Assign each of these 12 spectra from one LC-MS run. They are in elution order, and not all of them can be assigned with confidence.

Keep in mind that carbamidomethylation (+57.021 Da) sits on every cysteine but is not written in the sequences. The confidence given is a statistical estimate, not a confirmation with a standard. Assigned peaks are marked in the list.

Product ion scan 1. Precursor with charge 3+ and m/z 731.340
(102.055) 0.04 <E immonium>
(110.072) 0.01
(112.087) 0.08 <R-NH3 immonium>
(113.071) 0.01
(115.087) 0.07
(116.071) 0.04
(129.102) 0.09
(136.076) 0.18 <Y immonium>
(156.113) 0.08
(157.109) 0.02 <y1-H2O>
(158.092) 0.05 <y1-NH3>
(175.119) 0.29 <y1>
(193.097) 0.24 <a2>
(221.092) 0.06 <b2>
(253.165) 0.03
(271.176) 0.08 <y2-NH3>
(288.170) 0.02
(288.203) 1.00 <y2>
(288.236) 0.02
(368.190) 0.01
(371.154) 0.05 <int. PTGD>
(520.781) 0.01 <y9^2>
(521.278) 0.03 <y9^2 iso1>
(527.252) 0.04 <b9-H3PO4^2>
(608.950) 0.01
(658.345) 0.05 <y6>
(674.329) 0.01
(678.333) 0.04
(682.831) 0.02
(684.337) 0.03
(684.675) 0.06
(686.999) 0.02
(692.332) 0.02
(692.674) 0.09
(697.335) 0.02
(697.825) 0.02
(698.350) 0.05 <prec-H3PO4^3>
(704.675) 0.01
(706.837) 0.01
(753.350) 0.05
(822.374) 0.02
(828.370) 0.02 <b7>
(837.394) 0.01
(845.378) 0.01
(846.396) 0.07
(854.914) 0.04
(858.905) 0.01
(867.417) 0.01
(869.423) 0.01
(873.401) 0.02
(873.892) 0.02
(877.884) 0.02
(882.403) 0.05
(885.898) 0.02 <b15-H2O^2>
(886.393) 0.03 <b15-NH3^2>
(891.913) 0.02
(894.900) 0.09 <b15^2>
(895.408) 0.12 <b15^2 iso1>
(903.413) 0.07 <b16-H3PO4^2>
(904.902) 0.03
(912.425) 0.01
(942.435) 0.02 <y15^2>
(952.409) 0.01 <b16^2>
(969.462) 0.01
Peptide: GYSSNYRRS(+79.97)PERPTGDLR as its M+1 isotope
Confidence in the match: leaning
Other contenders: GYSS(+79.97)NYRRSPERPTGDLR as its M+1 isotope (doubtful)
Localization is not certain.

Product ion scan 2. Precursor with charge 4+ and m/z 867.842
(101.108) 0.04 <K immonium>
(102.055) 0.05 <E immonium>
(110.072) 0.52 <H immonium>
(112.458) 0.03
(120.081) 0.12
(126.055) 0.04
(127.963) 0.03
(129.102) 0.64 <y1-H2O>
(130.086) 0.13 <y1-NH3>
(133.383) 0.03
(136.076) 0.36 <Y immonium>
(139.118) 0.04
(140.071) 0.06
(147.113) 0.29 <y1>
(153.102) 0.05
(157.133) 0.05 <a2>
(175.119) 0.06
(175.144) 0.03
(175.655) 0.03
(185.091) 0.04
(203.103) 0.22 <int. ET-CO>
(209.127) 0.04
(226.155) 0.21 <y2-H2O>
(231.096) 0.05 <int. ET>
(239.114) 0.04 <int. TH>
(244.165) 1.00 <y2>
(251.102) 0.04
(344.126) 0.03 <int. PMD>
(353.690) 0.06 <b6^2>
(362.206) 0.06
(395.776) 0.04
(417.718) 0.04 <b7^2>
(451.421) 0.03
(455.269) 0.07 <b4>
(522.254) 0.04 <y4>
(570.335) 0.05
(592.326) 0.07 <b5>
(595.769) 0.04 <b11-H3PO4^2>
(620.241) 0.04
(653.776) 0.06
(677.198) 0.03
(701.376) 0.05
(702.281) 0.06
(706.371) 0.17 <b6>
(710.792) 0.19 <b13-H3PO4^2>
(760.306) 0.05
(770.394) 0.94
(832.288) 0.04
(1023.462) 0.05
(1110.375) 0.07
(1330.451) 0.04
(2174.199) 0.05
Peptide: LANRHNQGDS(+79.97)DDDVEETHPMDGNDSDYDPK as its M+2 isotope
Confidence in the match: fairly confident

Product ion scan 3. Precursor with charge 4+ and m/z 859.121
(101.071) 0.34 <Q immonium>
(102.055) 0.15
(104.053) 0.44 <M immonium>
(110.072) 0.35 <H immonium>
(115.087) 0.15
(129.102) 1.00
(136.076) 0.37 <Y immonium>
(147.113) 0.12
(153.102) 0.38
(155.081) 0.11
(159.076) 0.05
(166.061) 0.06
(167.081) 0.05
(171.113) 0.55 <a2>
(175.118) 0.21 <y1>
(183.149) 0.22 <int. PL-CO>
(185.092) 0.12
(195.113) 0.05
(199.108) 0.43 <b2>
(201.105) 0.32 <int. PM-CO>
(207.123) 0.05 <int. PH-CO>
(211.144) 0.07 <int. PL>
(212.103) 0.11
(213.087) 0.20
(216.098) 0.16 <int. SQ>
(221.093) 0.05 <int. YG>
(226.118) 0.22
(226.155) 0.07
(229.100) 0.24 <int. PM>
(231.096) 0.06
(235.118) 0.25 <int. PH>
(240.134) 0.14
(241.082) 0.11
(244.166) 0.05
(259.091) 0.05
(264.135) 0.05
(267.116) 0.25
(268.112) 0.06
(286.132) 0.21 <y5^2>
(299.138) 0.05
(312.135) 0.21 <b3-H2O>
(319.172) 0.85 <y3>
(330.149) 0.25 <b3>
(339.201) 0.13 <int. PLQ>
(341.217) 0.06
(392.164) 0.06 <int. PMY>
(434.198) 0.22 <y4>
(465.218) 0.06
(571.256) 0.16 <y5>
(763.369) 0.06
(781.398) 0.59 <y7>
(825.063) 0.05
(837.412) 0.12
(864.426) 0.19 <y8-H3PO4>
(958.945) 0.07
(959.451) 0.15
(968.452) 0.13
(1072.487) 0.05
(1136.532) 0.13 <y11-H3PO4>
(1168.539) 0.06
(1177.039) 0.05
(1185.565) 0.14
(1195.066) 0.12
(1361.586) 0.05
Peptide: TPMYGSQT(+79.97)PLQDGSRTPHYGSQT(+79.97)PLHDGSR as its M+2 isotope
Confidence in the match: tentative
Other contenders: TPMYGSQTPLQDGSRT(+79.97)PHYGSQT(+79.97)PLHDGSR as its M+2 isotope (doubtful); TPMYGS(+79.97)QTPLQDGSRTPHYGSQT(+79.97)PLHDGSR as its M+2 isotope (doubtful); TPMYGSQTPLQDGS(+79.97)RTPHYGSQT(+79.97)PLHDGSR as its M+2 isotope (doubtful)
Localization is not certain.

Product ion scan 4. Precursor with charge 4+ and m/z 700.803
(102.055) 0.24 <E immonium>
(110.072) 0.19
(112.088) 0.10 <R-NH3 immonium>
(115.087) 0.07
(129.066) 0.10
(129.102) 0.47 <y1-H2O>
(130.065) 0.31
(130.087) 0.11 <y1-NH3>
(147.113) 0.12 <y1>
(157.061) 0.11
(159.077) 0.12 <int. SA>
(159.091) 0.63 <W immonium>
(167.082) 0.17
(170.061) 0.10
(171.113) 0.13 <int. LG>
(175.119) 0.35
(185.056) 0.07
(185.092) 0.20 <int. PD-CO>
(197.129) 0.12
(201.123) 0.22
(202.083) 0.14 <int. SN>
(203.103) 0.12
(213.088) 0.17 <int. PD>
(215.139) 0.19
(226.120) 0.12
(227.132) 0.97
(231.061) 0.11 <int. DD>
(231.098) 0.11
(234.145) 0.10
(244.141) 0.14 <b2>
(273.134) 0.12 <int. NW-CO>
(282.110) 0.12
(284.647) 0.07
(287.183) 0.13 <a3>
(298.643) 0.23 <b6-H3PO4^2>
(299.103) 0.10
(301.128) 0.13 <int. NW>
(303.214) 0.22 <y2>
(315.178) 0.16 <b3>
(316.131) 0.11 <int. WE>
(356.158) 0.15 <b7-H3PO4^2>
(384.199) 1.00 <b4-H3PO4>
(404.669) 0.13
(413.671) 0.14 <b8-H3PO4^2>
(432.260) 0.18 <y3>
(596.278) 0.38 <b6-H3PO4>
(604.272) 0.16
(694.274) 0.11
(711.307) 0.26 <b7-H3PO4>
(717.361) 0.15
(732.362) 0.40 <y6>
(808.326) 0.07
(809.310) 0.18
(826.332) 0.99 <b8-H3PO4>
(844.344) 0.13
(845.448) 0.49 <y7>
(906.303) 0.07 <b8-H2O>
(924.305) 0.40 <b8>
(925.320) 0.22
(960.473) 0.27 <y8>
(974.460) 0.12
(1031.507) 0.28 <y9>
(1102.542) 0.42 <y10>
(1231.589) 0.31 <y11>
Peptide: RSAS(+79.97)PDDDLGSSNWEAADLGNEERK as its M+1 isotope
Confidence in the match: confident

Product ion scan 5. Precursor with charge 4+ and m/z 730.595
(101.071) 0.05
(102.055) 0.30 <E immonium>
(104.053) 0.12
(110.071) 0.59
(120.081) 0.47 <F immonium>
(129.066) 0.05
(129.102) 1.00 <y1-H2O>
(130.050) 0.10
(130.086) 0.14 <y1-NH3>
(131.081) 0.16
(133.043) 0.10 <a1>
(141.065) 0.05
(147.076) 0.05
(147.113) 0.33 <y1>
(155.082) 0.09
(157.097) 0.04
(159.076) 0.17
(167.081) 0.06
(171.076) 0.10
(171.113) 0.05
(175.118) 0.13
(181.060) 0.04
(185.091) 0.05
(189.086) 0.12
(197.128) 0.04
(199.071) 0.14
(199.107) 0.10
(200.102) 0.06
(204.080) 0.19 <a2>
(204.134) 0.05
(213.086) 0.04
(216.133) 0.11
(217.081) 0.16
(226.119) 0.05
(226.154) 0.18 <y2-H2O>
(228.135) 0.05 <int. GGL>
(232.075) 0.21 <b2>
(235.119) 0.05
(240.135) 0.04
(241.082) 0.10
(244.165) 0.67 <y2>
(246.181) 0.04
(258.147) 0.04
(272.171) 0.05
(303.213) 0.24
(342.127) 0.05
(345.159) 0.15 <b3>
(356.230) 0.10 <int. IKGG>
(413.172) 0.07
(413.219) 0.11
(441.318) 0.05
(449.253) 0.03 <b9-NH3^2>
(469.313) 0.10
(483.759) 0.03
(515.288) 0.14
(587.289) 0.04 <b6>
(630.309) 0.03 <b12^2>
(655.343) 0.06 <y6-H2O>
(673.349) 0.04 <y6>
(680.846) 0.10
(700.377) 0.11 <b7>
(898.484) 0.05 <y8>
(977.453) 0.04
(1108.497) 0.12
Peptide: CAIKGGLLTSEEDSGFSTS(+79.97)PKDNSLPK as its M+1 isotope
Confidence in the match: tentative
Other contenders: CAIKGGLLTSEEDSGFS(+79.97)TSPKDNSLPK as its M+1 isotope (doubtful); CAIKGGLLT(+79.97)SEEDSGFSTSPKDNSLPK as its M+1 isotope (doubtful); CAIKGGLLTSEEDSGFST(+79.97)SPKDNSLPK as its M+1 isotope (doubtful)
Localization is not certain.

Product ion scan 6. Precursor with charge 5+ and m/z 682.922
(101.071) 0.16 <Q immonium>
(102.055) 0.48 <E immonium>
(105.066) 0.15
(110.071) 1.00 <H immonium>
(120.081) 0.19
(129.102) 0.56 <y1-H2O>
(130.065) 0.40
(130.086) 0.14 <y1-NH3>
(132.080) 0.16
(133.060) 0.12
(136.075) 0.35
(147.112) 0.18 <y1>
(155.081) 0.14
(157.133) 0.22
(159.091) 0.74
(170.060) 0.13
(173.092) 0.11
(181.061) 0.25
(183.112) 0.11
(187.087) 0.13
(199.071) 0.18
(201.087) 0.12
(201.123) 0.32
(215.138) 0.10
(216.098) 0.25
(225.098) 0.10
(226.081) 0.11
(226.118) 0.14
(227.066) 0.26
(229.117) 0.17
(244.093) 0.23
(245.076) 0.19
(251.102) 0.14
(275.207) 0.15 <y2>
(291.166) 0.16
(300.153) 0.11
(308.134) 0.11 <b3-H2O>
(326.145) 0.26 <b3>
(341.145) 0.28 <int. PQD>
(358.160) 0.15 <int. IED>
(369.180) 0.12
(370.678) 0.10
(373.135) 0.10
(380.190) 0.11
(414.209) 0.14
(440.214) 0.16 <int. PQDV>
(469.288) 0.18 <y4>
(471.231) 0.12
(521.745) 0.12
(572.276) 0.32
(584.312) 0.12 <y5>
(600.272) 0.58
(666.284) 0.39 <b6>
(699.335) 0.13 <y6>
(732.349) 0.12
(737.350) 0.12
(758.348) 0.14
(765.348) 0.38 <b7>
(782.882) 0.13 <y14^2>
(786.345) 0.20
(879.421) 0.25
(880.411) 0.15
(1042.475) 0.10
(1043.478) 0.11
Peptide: TSHPQDVIEDLS(+79.97)QNSITGEHSQLLDDGHKK as its M+2 isotope
Confidence in the match: tentative
Other contenders: TSHPQDVIEDLSQNS(+79.97)ITGEHSQLLDDGHKK as its M+2 isotope (doubtful); TSHPQDVIEDLSQNSITGEHS(+79.97)QLLDDGHKK as its M+2 isotope (doubtful); TSHPQDVIEDLSQNSIT(+79.97)GEHSQLLDDGHKK as its M+2 isotope (doubtful)
Localization is not certain.

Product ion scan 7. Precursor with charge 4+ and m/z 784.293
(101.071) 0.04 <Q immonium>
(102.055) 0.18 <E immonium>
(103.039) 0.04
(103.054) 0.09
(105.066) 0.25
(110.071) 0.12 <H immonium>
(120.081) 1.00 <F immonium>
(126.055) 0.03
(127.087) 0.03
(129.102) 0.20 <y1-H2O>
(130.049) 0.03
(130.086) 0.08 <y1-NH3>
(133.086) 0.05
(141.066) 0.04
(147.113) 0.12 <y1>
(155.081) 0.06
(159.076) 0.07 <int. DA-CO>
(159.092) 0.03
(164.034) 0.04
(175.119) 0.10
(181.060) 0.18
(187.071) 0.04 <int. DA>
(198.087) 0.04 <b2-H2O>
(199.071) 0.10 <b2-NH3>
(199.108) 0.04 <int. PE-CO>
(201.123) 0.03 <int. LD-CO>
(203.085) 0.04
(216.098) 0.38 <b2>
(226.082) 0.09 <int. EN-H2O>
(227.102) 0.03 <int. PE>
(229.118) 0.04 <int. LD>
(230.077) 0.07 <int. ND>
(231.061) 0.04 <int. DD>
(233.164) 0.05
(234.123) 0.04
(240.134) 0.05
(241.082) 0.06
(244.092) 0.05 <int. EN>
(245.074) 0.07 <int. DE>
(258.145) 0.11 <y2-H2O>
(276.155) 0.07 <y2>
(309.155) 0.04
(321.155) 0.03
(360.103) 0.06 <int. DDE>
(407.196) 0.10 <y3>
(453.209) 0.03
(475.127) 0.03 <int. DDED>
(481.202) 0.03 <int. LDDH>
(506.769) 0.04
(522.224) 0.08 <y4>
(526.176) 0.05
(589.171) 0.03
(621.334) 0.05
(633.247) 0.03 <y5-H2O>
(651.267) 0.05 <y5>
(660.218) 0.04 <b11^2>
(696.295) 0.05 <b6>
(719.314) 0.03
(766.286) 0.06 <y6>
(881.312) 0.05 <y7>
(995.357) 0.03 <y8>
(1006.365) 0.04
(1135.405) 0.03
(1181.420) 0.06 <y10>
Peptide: SQLDDHPES(+79.97)DDEENFIDANDDEDMEK as its M+2 isotope
Confidence in the match: fairly confident

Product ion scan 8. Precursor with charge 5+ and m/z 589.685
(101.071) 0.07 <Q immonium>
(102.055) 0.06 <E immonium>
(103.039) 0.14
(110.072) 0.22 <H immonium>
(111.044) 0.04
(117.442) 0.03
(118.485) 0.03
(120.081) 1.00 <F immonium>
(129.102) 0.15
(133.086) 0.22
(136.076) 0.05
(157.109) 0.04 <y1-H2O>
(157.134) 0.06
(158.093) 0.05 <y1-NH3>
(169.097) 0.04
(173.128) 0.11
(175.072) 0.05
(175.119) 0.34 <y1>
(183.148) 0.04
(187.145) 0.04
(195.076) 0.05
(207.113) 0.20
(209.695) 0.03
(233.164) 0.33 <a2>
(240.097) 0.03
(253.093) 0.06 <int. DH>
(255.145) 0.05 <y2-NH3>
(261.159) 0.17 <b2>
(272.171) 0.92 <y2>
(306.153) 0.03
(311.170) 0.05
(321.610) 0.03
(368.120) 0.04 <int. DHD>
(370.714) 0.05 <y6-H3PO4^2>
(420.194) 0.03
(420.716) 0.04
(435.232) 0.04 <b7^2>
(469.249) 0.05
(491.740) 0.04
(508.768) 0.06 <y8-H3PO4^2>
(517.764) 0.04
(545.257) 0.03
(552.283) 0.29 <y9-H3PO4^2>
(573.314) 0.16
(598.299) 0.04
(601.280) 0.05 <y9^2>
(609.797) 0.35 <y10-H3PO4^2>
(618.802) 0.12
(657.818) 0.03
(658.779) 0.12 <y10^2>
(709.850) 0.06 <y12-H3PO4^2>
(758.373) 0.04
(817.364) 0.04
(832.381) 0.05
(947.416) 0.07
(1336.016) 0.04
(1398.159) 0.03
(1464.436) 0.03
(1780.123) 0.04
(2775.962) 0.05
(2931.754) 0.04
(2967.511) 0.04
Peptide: LFLDHDKTLQTDSIDSFETQRT(+79.97)PR as its M+1 isotope
Confidence in the match: leaning
Other contenders: LFLDHDKTLQTDSIDSFET(+79.97)QRTPR as its M+1 isotope (doubtful)
Localization is not certain.

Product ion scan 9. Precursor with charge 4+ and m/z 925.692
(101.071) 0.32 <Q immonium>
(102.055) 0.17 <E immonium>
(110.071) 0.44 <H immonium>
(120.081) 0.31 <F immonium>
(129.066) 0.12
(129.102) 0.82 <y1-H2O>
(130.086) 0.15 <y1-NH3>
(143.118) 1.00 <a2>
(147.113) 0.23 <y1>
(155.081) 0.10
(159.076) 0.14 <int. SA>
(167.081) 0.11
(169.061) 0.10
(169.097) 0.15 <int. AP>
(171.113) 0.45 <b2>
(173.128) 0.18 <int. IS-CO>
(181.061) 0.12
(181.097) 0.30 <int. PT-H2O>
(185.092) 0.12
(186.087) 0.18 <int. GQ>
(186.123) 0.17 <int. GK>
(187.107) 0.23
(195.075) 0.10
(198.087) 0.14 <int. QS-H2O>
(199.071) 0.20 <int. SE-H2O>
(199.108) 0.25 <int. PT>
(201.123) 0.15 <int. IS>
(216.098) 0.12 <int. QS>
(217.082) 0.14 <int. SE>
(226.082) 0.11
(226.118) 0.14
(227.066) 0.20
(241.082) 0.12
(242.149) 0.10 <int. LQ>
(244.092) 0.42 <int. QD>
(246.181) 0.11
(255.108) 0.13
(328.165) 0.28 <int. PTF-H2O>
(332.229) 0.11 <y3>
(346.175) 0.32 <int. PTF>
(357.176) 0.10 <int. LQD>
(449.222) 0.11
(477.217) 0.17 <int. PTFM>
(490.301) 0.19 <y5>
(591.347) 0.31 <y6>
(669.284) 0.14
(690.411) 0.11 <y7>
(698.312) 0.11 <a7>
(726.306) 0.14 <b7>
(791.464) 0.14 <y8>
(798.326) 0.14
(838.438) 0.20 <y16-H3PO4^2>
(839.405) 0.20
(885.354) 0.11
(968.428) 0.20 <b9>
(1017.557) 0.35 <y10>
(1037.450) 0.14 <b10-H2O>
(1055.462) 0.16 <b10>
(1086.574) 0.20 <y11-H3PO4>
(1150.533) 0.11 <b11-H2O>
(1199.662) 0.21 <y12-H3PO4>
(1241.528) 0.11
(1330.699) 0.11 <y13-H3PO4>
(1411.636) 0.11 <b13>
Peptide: GISEDSHLESLQDVGQSAAPTFMIS(+79.97)PETVTGTGKK as its M+2 isotope
Confidence in the match: confident

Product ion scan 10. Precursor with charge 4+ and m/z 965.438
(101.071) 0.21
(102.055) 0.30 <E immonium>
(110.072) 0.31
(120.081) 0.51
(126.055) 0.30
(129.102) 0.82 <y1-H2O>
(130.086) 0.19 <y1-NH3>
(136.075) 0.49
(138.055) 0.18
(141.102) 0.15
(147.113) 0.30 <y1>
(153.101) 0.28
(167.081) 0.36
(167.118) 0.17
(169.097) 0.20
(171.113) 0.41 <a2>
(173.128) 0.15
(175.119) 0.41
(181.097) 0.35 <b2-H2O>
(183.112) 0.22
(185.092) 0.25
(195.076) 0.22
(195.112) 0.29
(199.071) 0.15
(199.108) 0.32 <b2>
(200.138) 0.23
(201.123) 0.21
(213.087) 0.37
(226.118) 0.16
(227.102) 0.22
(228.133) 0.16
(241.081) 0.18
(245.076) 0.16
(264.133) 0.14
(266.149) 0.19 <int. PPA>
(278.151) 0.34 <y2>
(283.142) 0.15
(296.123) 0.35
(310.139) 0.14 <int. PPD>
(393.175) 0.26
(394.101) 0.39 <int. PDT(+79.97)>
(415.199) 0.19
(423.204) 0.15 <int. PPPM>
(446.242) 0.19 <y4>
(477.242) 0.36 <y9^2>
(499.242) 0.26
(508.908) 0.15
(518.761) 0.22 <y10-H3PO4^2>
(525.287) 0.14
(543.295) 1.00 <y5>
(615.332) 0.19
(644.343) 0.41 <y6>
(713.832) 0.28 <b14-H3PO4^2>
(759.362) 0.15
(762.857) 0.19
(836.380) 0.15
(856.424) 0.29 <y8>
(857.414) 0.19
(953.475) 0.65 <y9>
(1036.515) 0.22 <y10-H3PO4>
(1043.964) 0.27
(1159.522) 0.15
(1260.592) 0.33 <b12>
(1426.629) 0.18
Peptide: TPPEPRPSPEGDPS(+79.97)PPPPPMSALVPDT(+79.97)PPDTPPAMK as its M+2 isotope
Confidence in the match: leaning
Other contenders: TPPEPRPS(+79.97)PEGDPSPPPPPMSALVPDT(+79.97)PPDTPPAMK as its M+2 isotope (doubtful)
Localization is not certain.

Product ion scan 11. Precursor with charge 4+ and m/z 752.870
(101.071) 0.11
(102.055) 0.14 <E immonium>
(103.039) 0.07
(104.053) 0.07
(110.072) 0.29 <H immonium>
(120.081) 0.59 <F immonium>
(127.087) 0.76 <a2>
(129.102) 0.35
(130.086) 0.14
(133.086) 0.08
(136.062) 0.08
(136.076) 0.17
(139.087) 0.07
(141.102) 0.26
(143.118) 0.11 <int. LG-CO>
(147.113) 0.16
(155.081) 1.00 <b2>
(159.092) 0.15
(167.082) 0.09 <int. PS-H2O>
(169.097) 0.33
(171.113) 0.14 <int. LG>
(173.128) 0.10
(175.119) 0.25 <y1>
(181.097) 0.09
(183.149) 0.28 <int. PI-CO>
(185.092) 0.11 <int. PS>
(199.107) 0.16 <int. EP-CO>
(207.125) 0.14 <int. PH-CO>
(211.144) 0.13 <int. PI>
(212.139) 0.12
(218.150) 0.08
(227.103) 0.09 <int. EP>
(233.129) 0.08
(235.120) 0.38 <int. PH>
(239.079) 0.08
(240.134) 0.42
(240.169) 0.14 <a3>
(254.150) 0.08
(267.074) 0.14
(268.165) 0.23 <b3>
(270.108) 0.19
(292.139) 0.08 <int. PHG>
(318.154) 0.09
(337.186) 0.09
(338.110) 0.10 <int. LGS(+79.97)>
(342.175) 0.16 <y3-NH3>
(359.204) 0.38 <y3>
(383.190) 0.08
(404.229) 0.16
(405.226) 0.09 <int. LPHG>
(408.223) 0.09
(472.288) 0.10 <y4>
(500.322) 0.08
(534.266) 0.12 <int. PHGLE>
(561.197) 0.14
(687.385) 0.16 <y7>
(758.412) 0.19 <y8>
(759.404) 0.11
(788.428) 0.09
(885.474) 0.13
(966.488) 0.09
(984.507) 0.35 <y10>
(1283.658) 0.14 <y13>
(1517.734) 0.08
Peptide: GPILGS(+79.97)PHT(+79.97)PLFLPHGLEPEAGGTLPSR as its M+1 isotope
Confidence in the match: fairly confident

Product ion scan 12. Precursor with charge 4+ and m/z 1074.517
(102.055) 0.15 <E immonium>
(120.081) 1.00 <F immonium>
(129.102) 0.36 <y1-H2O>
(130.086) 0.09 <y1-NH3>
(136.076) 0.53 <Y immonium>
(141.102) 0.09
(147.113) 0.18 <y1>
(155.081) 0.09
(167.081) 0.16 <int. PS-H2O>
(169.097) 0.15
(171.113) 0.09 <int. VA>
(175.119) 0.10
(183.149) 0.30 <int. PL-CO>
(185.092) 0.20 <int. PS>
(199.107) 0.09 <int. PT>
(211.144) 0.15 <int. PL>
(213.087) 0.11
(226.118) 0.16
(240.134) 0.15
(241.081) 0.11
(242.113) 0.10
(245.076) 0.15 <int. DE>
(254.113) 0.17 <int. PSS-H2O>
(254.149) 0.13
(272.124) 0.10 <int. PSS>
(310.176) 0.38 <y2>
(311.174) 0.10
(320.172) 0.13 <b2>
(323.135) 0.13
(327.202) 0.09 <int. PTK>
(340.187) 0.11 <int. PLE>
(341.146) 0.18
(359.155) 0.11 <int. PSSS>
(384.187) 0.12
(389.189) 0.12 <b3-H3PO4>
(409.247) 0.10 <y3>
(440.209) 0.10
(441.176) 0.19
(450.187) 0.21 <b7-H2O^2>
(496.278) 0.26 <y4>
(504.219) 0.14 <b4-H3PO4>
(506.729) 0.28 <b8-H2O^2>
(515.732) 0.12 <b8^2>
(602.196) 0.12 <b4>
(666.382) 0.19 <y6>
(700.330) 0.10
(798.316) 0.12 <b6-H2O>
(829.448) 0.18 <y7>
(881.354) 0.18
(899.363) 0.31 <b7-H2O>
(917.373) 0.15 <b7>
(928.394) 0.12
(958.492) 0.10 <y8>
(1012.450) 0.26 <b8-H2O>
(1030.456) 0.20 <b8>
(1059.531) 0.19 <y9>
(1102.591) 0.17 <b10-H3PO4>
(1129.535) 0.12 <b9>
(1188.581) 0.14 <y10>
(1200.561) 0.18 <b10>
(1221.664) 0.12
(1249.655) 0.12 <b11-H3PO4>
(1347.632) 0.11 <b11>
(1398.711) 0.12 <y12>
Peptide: RYS(+79.97)DLTTLVAFPSSSVYPTKDEENNPLETEYGLSVYK as its M+2 isotope
Confidence in the match: fairly confident
Other contenders: RYS(+79.97)DLTTLVAFPSSSVYPTKDEENN(+0.98)PLETEYGLSVYK as its M+1 isotope (doubtful); RYS(+79.97)DLTTLVAFPSSSVYPTKDEEN(+0.98)NPLETEYGLSVYK as its M+1 isotope (doubtful)
Either deamidation, or the instrument picked a heavier isotope.

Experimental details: This one is from Homo sapiens. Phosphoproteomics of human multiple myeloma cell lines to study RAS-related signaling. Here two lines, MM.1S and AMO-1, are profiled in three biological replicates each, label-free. Recorded for this sample: health: multiple myeloma; strain: MM.1S; extract: phosphopeptide enrichment (Fe3+-IMAC). The digest was prepared with trypsin. Precursors were fragmented using HCD; instrument: Q Exactive Plus.